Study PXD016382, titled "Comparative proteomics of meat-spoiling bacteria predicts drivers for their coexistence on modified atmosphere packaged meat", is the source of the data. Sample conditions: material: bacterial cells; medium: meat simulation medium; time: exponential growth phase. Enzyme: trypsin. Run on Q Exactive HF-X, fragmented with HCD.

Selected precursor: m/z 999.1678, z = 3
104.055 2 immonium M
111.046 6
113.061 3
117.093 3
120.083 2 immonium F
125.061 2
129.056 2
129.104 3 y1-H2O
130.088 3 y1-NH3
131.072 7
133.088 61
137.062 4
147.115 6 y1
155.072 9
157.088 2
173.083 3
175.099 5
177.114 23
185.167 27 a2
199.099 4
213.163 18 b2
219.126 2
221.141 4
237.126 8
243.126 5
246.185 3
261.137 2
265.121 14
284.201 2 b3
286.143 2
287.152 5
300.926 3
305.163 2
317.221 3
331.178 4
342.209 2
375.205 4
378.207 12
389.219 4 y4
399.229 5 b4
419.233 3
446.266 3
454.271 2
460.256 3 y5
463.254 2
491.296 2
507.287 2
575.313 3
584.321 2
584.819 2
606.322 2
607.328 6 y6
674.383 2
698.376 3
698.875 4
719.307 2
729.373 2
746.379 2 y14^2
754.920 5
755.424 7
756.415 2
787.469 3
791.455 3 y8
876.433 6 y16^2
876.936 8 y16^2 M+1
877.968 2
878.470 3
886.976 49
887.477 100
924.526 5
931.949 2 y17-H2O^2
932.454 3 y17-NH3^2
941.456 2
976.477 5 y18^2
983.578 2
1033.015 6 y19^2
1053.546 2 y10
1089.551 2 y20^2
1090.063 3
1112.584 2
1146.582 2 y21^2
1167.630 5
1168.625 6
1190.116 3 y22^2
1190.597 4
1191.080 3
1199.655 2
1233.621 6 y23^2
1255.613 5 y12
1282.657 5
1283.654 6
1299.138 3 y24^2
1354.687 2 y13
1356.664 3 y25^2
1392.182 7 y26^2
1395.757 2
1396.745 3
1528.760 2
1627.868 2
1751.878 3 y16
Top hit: LVADMSSNILAEPYHVSDFDAIFAGGQK - 0.99
Elemental formula: C134H203N33O43S
Precursor mass error: +12.8 ppm
Bond coverage: 19 of 27
From protein: Phosphoserine aminotransferase (serC, A0ABM9V0C1)
Residues: 180-207
Protein's organism: Leuconostoc gasicomitatum
Precursor neutral mass: 2994.482 Da